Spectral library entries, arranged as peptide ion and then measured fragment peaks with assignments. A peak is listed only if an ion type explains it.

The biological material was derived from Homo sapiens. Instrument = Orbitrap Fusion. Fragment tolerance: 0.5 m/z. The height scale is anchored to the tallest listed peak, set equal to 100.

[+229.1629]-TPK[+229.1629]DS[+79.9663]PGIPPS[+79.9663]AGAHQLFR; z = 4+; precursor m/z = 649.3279
435.2 6 y3+
450.9 38 b4++
485.8 38 b5-H3PO4++
562.4 7 b7-H3PO4++
581.9 100 y11-H3PO4++ or y10++
618.8 14 b8-H3PO4++
715.6 48 y14-H3PO4++ or y13++
Probability: 95%